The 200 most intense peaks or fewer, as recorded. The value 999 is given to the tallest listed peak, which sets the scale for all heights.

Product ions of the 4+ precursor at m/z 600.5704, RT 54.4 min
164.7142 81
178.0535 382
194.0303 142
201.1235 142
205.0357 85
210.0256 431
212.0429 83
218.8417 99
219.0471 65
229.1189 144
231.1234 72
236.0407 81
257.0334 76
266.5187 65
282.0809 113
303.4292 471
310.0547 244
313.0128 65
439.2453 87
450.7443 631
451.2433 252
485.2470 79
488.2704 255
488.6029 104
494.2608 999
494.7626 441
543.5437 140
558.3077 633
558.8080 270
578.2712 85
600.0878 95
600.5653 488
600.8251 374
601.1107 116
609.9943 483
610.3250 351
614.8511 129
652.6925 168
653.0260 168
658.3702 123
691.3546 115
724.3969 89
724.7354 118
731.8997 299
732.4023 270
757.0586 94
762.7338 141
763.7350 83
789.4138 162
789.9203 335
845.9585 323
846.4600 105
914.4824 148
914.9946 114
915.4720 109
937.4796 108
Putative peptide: LDSQKHIDFSLKSPFGGGRPGR 0.99
PTMs: none
Calculated monoisotopic mass: 2398.2506 Da
Precursor error: +0.8 ppm
Intensity explained: 65%
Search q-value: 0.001
Taxon: Drosophila virilis
Measured neutral mass: 2398.252 Da
Order not fixed by the main ion series: S3-Q4, P14-R22
Ions assigned: 201.12 a2, 229.12 b2, 439.25 y13^3+, 450.74 y9^2+, 451.24 y9^2+ isotope, 488.27 y14^3+, 488.60 y14^3+ isotope, 494.26 y10^2+, 494.76 y10^2+ isotope, 543.54 y20^4+, 558.31 y11^2+, 558.81 y11^2+ isotope, 609.99 y17^3+, 610.33 y17^3+ isotope, 614.85 y12^2+, 652.69 y18^3+, 653.03 y18^3+ isotope, 658.37 y13^2+, 691.35 b6-18, 724.40 y20^3+, 724.74 y20^3+ isotope, 731.90 y14^2+, 732.40 y14^2+ isotope, 762.73 y21^3+, 789.41 y15^2+, 789.92 b14-18^2+, 845.96 y16^2+, 846.46 y16^2+ isotope, 914.48 y17^2+, 937.48 b8

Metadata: organism=Drosophila virilis. Experimental condition: treatment: FLAG-only control pull-down; extract: anti-FLAG affinity purification, on-bead tryptic digest. Enzyme: trypsin. Precursors were fragmented using HCD; instrument: Q Exactive HF.